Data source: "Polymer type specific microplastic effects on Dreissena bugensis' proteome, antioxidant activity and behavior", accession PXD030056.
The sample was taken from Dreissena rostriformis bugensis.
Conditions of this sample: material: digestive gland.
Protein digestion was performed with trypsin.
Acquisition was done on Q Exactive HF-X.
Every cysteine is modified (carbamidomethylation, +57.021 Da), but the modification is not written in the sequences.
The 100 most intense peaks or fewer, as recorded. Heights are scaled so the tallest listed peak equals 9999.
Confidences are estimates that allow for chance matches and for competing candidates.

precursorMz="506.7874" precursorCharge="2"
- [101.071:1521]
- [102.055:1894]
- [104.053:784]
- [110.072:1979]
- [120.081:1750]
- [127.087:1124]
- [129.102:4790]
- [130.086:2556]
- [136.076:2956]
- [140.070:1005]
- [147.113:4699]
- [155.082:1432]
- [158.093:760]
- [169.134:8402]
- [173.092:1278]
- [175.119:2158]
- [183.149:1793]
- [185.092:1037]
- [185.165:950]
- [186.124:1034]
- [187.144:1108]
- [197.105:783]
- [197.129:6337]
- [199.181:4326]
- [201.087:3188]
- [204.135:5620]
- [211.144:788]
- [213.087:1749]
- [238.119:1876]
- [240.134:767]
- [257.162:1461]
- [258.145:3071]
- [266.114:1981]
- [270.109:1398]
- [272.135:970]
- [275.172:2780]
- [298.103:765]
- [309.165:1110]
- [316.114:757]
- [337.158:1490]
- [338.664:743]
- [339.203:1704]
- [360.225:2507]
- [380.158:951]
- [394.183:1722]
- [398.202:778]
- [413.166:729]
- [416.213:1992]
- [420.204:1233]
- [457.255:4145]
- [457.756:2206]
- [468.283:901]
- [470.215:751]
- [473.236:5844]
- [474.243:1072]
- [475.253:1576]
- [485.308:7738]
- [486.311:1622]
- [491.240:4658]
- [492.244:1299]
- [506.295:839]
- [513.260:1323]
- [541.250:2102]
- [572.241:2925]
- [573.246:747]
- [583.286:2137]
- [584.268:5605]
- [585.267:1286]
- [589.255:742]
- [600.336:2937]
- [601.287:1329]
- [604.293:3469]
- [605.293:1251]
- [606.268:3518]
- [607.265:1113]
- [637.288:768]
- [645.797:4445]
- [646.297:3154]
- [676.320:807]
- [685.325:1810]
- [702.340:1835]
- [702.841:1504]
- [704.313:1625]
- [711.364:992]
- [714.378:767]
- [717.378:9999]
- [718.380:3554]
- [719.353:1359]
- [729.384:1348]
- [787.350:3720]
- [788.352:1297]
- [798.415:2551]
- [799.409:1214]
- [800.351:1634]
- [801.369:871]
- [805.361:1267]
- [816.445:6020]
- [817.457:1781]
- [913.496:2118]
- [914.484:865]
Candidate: VPVIEDGGVK
ID confidence: very high
Chemical formula: C45H77N11O15
Theoretical neutral mass: 1011.5601 Da
Backbone bonds with an ion: 7 of 9
Observed mass: 1011.560 Da
Ions assigned: [(102.055, "imm(E)"), (129.102, "y1-H2O"), (130.086, "y1-NH3"), (147.113, "y1"), (169.134, "a2"), (197.129, "b2"), (360.225, "y4"), (457.255, "y9²⁺"), (457.756, "y9²⁺+i"), (475.253, "y5"), (604.293, "y6"), (605.293, "y6+i"), (717.378, "y7"), (718.380, "y7+i"), (816.445, "y8"), (913.496, "y9")]